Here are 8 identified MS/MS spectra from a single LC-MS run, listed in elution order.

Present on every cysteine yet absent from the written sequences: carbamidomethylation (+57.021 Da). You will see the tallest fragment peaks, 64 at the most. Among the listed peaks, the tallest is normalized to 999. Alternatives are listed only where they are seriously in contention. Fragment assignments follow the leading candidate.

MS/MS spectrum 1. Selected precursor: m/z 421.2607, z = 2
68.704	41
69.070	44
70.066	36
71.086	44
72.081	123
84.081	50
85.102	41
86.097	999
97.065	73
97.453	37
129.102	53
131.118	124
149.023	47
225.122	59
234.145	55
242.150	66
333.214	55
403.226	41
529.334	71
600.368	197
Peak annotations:
70.066,imm(P)
72.081,imm(V)
84.081,imm(K-NH3)
86.097,imm(L/I)
129.102,y1-H2O+
225.122,b2-NH3+
234.145,y2+
242.150,b2+
333.214,y3+
529.334,y5+
600.368,y6+
Ranked matches: {"IQAPVVSK": "high"}
Molecular formula: C38H68N10O11 | Calculated mass: 840.5069 Da | Error: -0.1 ppm

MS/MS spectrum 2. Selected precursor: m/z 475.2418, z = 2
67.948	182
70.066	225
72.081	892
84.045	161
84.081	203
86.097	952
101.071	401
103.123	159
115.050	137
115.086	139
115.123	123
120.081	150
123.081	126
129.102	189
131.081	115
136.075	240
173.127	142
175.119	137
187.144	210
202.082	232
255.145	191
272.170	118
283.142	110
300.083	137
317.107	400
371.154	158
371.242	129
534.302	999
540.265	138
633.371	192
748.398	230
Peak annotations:
70.066,imm(P)
72.081,imm(V)
136.075,imm(Y)
175.119,y1+
202.082,b2+
255.145,y2-NH3+
272.170,y2+
300.083,b3-NH3+
317.107,b3+
371.242,y3+
534.302,y4+
633.371,y5+
748.398,y6+
Ranked matches: {"SNDVYVPR": "high"}
Molecular formula: C41H64N12O14 | Calculated mass: 948.4665 Da | Error: +2.7 ppm

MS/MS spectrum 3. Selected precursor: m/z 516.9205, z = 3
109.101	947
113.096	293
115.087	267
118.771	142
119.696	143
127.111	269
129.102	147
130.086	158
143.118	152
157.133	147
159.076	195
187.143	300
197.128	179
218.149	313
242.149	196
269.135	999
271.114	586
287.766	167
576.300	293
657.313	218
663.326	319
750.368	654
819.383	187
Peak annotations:
115.087,a2+
129.102,y1-H2O+
130.086,y1-NH3+
218.149,y2+
242.149,b3+
576.300,y6+
657.313,b8+
663.326,y7+
750.368,y8+
Ranked matches: {"AAVADATGAASSAATDAK": "fairly high"}
Molecular formula: C62H105N19O27 | Calculated mass: 1547.7427 Da | Error: -2.0 ppm

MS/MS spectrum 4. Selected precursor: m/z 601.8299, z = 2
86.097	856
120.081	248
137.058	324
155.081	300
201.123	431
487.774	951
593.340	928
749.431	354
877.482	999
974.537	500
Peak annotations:
155.081,internal PG
201.123,a2+
487.774,y10++
593.340,y5+
749.431,y7+
877.482,y9+
974.537,y10+
Ranked matches: {"EVPGAGVGVYVR": "fairly high"}
Molecular formula: C54H87N15O16 | Calculated mass: 1201.6455 Da | Error: -0.2 ppm

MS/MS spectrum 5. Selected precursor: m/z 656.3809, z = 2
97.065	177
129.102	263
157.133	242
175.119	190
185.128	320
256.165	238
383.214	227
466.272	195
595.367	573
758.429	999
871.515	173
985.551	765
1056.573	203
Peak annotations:
157.133,a2+
175.119,y1+
185.128,b2+
256.165,b3+
383.214,y3+
595.367,y5+
758.429,y6+
871.515,y7+
985.551,y8+
Ranked matches: {"LAAANLYVLAHR": "high"}
Molecular formula: C60H98N18O15 | Calculated mass: 1310.7459 Da | Error: +1.0 ppm

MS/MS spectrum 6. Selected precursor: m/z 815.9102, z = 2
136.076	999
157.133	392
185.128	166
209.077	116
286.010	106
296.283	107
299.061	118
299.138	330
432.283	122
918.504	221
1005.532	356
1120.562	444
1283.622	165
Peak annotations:
136.076,imm(Y)
157.133,a2+
185.128,b2+
432.283,y4+
918.504,y8+
1005.532,y9+
1120.562,y10+
1283.622,y11+
Ranked matches: {"AIYYDSPNFQTALK": "fairly high"}
Molecular formula: C76H111N17O23 | Calculated mass: 1629.8039 Da | Error: +1.2 ppm

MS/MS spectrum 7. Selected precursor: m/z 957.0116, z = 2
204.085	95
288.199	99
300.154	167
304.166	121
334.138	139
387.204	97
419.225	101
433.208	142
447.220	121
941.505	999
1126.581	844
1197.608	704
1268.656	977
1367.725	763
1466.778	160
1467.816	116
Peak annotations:
288.199,y2+
300.154,b3+
304.166,internal GFV
334.138,internal EGF
419.225,a4+
433.208,internal EGFV
447.220,b4+
941.505,y8+
1126.581,y10+
1197.608,y11+
1268.656,y12+
1367.725,y13+
1466.778,y14+
Ranked matches: {"LEGFVVAAGQPLGEQELR": "fairly high"}
Molecular formula: C85H137N23O27 | Calculated mass: 1912.0054 Da | Error: +1.7 ppm

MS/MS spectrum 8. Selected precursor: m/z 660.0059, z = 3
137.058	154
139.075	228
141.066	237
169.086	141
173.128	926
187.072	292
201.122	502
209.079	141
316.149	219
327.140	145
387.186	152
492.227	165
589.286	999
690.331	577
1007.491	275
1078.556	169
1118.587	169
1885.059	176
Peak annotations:
173.128,internal VT-CO
187.072,b2+
201.122,internal VT
387.186,b4+
492.227,y4+
589.286,y5+
690.331,y6+
1007.491,y9+
1078.556,y10+
Ranked matches: {"GEVTSVIDVAGFLTPSEEK": "fairly high"}
Molecular formula: C87H140N20O32 | Calculated mass: 1976.9943 Da | Error: +0.8 ppm

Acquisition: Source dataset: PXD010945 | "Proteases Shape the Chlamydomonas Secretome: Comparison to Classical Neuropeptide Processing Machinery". Organism(s): Chlamydomonas reinhardtii. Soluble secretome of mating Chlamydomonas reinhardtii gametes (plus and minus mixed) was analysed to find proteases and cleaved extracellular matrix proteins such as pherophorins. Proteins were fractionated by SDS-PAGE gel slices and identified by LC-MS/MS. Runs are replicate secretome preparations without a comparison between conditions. Recorded for this sample: material: soluble secretome of mating gametes; extract: SDS-PAGE gel slice, tryptic digest. Protein cleavage by trypsin. The measurements were made on Orbitrap Fusion.